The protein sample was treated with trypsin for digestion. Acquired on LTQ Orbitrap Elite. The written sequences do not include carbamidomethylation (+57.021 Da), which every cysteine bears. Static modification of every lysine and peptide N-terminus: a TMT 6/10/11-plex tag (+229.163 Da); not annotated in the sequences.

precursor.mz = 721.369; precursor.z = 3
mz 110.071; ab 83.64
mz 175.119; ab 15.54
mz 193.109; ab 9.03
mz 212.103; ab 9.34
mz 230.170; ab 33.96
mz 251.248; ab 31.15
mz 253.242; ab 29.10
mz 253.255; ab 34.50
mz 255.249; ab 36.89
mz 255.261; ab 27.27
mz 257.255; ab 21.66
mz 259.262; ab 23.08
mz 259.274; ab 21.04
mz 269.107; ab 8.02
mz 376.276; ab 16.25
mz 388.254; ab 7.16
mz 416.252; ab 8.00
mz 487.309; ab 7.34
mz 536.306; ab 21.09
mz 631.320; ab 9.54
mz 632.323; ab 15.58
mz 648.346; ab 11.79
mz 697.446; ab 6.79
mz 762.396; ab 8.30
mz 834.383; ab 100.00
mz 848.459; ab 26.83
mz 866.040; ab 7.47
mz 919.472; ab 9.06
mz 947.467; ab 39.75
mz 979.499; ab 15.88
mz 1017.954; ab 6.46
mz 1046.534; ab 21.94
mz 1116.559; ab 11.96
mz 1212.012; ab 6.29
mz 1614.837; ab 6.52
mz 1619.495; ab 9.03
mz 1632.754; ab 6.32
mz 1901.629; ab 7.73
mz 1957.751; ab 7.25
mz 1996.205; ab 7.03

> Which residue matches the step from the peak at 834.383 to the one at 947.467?
The gap equals 113.084 and corresponds to leucine or isoleucine (L/I), which has a residue mass of 113.084.

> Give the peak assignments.
175.119 = y1 | 648.346 = y5 | 848.459 = y7 | 979.499 = y8 | 1116.559 = y9 | 416.252 = b1 | 632.323 = b3 | 834.383 = b5 | 947.467 = b6 | 1046.534 = b7 | 631.320 = y5-NH3 | 388.254 = a1 | 919.472 = a6 | 212.103 = internal-PN | 269.107 = internal-HM | 110.071 = imm(H) | 230.170 = tag ion

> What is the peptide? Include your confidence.
1. WTDSDLVHMLSPNVYR [almost certain]